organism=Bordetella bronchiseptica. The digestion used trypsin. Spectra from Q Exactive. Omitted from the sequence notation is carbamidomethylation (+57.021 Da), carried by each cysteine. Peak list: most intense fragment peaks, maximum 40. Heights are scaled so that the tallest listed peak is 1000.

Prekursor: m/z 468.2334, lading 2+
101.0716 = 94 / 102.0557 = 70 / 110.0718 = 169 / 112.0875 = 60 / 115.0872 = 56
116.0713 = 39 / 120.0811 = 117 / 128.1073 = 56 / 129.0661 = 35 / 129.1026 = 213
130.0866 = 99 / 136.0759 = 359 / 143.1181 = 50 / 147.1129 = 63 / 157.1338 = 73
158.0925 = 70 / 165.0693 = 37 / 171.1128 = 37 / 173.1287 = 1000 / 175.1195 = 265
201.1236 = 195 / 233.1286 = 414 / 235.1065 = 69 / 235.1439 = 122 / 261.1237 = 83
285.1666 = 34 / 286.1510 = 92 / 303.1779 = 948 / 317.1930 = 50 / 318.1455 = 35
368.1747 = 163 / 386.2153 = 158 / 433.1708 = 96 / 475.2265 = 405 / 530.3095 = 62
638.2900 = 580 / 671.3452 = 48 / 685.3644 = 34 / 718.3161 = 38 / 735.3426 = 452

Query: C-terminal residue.
It is arginine (R).

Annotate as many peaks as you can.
{"y1": 175.1195, "y2": 303.1779, "y4": 475.2265, "y5": 638.2900, "y6": 735.3426, "y6^2": 368.1747, "b2": 201.1236, "y1-NH3": 158.0925, "y2-H2O": 285.1666, "y2-NH3": 286.1510, "y6-NH3": 718.3161, "a2": 173.1287, "internal PY-CO": 233.1286, "internal PY": 261.1237, "internal PYG": 318.1455, "internal PYGD": 433.1708, "immonium Q": 101.0716, "immonium R-NH3": 112.0875, "immonium Y": 136.0759}

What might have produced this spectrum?
SLPYGDQR
Estimated confidence: confident

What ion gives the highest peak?
Assignment for m/z 173.1287: a2, i.e. the first 2 residues (SL), charge 1+, minus CO.

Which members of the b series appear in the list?
b2.

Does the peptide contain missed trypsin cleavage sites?
Missed sites: 0.

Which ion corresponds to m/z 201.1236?
For m/z 201.1236, the assignment is b2: the first 2 residues (SL), charge 1+.